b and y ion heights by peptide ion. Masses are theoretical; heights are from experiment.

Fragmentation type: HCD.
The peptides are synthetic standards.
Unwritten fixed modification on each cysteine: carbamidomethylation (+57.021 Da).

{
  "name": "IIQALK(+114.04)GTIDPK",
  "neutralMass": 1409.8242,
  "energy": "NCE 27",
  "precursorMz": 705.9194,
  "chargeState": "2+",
  "MZ": [1184.663, 1167.673, 1056.605, 1052.646, 985.568, 872.484, 781.493, 630.346, 592.835, 573.324, 539.355, 472.277, 426.271, 359.193, 355.234, 244.166, 227.175, 147.113],
  "rel": [290, 420, 410, 60, 220, 280, 150, 440, 280, 40, 110, 40, 210, 110, 260, 999, 220, 120],
  "annotation": ["y10", "b10", "y9", "b9", "y8", "y7", "b6", "y6", "y10(2+)", "y5", "b5", "y4", "b4", "y3", "b3", "y2", "b2", "y1"]
}

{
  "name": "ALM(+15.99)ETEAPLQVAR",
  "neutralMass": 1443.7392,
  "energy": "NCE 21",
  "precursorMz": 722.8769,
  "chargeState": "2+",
  "MZ": [1270.635, 1260.625, 1199.598, 1113.590, 1100.529, 984.547, 972.471, 883.500, 762.334, 754.457, 687.358, 683.420, 630.816, 586.367, 562.254, 473.283, 461.206, 345.224, 332.164, 246.156, 185.128, 175.119],
  "rel": [20, 40, 60, 280, 40, 280, 30, 430, 410, 649, 60, 999, 679, 20, 210, 60, 170, 120, 180, 170, 50, 50],
  "annotation": ["b12", "y11", "b11", "y10", "b10", "y9", "b9", "y8", "b7", "y7", "y12(2+)", "y6", "y11(2+)", "y5", "b5", "y4", "b4", "y3", "b3", "y2", "b2", "y1"]
}

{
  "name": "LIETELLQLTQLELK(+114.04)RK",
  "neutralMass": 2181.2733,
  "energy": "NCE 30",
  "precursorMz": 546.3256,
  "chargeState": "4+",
  "MZ": [900.562, 798.993, 787.478, 742.451, 699.392, 690.404, 685.909, 621.880, 586.308, 565.338, 514.814, 457.609, 457.266, 450.785, 356.218, 227.175, 147.113],
  "rel": [120, 180, 110, 360, 320, 70, 969, 999, 280, 639, 120, 70, 110, 50, 100, 260, 140],
  "annotation": ["y6", "y12(2+)", "y5", "y11(2+)", "b6", "y16(3+)", "y10(2+)", "y9(2+)", "b5", "y8(2+)", "y7(2+)", "y10(3+)", "b4", "y6(2+)", "b3", "b2", "y1"]
}

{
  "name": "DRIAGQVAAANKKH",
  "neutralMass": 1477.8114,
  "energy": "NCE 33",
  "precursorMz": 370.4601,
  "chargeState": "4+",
  "MZ": [739.421, 668.384, 641.337, 597.347, 526.310, 513.278, 512.288, 456.257, 419.748, 412.267, 385.219, 370.214, 334.696, 299.177, 284.172, 272.135, 263.658, 247.145, 228.632, 156.077],
  "rel": [110, 190, 470, 300, 180, 410, 20, 330, 170, 100, 569, 849, 509, 260, 140, 609, 50, 10, 10, 999],
  "annotation": ["y7", "y6", "b6", "y5", "y4", "b5", "y10(2+)", "b4", "y8(2+)", "y3", "b3", "y7(2+)", "y6(2+)", "y5(2+)", "y2", "b2", "y4(2+)", "y7(3+)", "b4(2+)", "y1"]
}

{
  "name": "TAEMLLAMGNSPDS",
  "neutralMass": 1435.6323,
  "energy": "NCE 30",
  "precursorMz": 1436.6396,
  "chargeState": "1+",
  "MZ": [1119.517, 918.442, 861.421, 778.304, 730.380, 707.266, 659.343, 576.226, 546.259, 433.175, 405.162, 318.130, 302.135, 173.092],
  "rel": [120, 100, 150, 200, 839, 390, 549, 80, 879, 579, 340, 999, 539, 130],
  "annotation": ["b11", "b9", "b8", "y8", "b7", "y7", "b6", "y6", "b5", "b4", "y4", "y3", "b3", "b2"]
}

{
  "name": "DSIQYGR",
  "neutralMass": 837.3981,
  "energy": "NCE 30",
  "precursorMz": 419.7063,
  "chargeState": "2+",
  "MZ": [723.378, 636.346, 523.262, 395.204, 318.677, 316.150, 262.135, 232.140, 203.066, 175.119],
  "rel": [20, 320, 999, 529, 30, 20, 20, 140, 140, 120],
  "annotation": ["y6", "y5", "y4", "y3", "y5(2+)", "b3", "y4(2+)", "y2", "b2", "y1"]
}

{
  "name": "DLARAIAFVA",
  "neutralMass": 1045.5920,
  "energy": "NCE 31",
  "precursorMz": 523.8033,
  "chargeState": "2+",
  "MZ": [957.552, 858.483, 818.488, 711.415, 640.378, 527.294, 456.257, 429.745, 407.229, 356.211, 320.692, 229.118, 189.123],
  "rel": [40, 999, 20, 460, 70, 20, 20, 20, 10, 50, 10, 20, 160],
  "annotation": ["b9", "b8", "y8", "b7", "b6", "b5", "b4", "b8(2+)", "y4", "b7(2+)", "b6(2+)", "b2", "y2"]
}

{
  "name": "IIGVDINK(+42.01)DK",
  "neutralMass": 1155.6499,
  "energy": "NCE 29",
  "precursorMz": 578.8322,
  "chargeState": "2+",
  "MZ": [1043.573, 930.489, 873.468, 774.399, 659.372, 546.288, 522.290, 498.292, 432.245, 383.265, 284.197, 262.140, 227.175],
  "rel": [80, 999, 60, 260, 90, 80, 60, 10, 30, 10, 110, 10, 210],
  "annotation": ["y9", "y8", "y7", "y6", "y5", "y4", "y9(2+)", "b5", "y3", "b4", "b3", "y2", "b2"]
}

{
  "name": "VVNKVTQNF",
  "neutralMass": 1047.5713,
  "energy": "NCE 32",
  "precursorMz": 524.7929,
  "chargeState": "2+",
  "MZ": [949.510, 883.500, 850.442, 769.457, 736.399, 641.398, 608.304, 540.350, 509.235, 441.282, 408.188, 385.232, 313.187, 280.129, 199.144, 166.086],
  "rel": [200, 110, 999, 230, 130, 140, 40, 330, 90, 220, 40, 30, 110, 310, 689, 460],
  "annotation": ["y8", "b8", "y7", "b7", "y6", "b6", "y5", "b5", "y4", "b4", "y3", "b7(2+)", "b3", "y2", "b2", "y1"]
}

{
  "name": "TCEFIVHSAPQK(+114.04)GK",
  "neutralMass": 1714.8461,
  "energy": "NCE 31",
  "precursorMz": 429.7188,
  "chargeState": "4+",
  "MZ": [1045.477, 829.453, 742.421, 671.383, 663.370, 651.281, 589.836, 574.331, 538.197, 523.242, 487.724, 483.759, 446.272, 444.208, 391.128, 336.195, 262.086, 204.134, 147.113],
  "rel": [180, 140, 100, 440, 100, 100, 60, 110, 290, 220, 200, 280, 949, 190, 330, 270, 949, 999, 260],
  "annotation": ["b9", "y7", "y6", "y5", "y11(2+)", "b5", "y10(2+)", "y4", "b4", "b9(2+)", "b8(2+)", "y8(2+)", "y3", "b7(2+)", "b3", "y5(2+)", "b2", "y2", "y1"]
}

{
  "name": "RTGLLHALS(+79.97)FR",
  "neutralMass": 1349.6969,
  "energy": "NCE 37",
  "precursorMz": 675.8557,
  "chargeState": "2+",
  "MZ": [862.526, 749.442, 678.405, 541.346, 428.262, 375.224, 339.706, 337.157, 322.187, 175.119],
  "rel": [70, 310, 410, 340, 90, 410, 400, 100, 579, 999],
  "annotation": ["b8", "b7", "b6", "b5", "b4", "b7(2+)", "b6(2+)", "y5(2+)", "y2", "y1"]
}

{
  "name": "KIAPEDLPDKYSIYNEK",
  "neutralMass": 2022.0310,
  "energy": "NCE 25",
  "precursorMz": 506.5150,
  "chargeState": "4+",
  "MZ": [916.441, 767.430, 753.378, 742.867, 685.354, 679.354, 666.346, 654.346, 635.838, 628.812, 580.285, 553.262, 539.319, 522.772, 457.238, 419.543, 410.276, 390.198, 327.676, 313.223, 277.134, 147.113],
  "rel": [40, 50, 40, 50, 40, 40, 30, 519, 10, 999, 40, 130, 30, 40, 10, 230, 30, 30, 30, 60, 10, 10],
  "annotation": ["y7", "b7", "y6", "y12(2+)", "y11(2+)", "b12(2+)", "y5", "b6", "b11(2+)", "y10(2+)", "y9(2+)", "y4", "b5", "y8(2+)", "y11(3+)", "y10(3+)", "b4", "y3", "b6(2+)", "b3", "y4(2+)", "y1"]
}

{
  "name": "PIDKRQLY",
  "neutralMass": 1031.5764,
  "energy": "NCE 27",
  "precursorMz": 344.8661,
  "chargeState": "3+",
  "MZ": [822.447, 738.426, 707.420, 610.367, 579.325, 468.269, 426.259, 411.727, 369.716, 354.214, 326.171, 305.687, 295.165, 211.144, 182.081],
  "rel": [340, 50, 170, 20, 120, 899, 210, 450, 230, 480, 120, 40, 50, 150, 999],
  "annotation": ["y6", "b6", "y5", "b5", "y4", "y7(2+)", "b7(2+)", "y6(2+)", "b6(2+)", "y5(2+)", "b3", "b5(2+)", "y2", "b2", "y1"]
}